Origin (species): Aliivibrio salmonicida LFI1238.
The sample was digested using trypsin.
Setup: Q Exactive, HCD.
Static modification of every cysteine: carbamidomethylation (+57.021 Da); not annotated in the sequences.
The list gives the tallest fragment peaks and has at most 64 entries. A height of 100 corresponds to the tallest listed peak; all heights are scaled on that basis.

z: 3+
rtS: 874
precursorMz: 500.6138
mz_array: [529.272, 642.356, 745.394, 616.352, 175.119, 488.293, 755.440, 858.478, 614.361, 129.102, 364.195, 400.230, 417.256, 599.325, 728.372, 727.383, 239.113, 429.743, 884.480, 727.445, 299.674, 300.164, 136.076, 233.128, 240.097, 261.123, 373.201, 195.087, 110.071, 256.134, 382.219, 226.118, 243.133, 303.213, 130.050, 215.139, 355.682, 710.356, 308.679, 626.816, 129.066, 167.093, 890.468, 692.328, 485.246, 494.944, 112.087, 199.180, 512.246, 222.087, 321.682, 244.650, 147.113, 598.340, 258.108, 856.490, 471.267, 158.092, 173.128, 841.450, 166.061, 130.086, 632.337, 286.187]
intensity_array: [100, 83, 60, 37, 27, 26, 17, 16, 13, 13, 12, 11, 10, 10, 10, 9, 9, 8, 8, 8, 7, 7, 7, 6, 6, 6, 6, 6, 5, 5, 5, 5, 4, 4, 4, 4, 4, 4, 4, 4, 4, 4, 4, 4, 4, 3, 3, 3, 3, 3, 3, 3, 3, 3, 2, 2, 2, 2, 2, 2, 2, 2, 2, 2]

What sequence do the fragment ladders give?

Converting the precursor at m/z 500.6138 (3+) to neutral mass gives 1498.820 Da.

Start at 19.018 (water plus a proton) and follow the y series from the C-terminus:
y1 175.119: +156.101 = R
y2 303.213: +128.094 = K
y3 417.256: +114.043 = N
y4 488.293: +71.037 = A
y5 616.352: +128.059 = Q
y6 745.394: +129.042 = E
y7 858.478: +113.084 = L/I
What is left from the last y ion to MH+: 641.35 = a gap (residues unknown)

Beginning at a proton (1.007), read the b ions from the N-terminus:
b? 400.230: +399.223 = a gap (residues unknown)
b? 529.272: +129.042 = E
b? 642.356: +113.084 = L/I
b? 755.440: +113.084 = L/I
b? 884.480: +129.040 = E

Reading, N- to C-terminus: <gap 399.223>ELLEQANKR (unresolved stretches are given as masses). L is written for L/I.

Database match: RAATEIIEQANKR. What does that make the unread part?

399.223: RAAT, 399.223 by calculation
Calculated mass 1498.822 Da; observed 1498.820 Da.

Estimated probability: 0.99
Explained peaks: 529.272: b5, 642.356: b6, 745.394: y6, 616.352: y5, 175.119: y1, 488.293: y4, 755.440: b7, 858.478: y7, 614.361: a6, 364.195: y6-H2O²⁺, 400.230: b4, 417.256: y3, 728.372: y6-NH3, 727.383: y6-H2O, 429.743: y7²⁺, 884.480: b8, 727.445: a7, 300.164: y5-NH3²⁺, 240.097: internal EQ-H2O, 373.201: y6²⁺, 256.134: b5-H2O²⁺, 382.219: b4-H2O, 243.133: internal EI, 303.213: y2, 215.139: internal EI-CO, 308.679: y5²⁺, 112.087: Imm-R-NH3, 512.246: b5-NH3, 321.682: b6²⁺, 244.650: y4²⁺, 258.108: internal EQ, 856.490: a8, 471.267: y4-NH3, 158.092: y1-NH3, 841.450: y7-NH3, 286.187: y2-NH3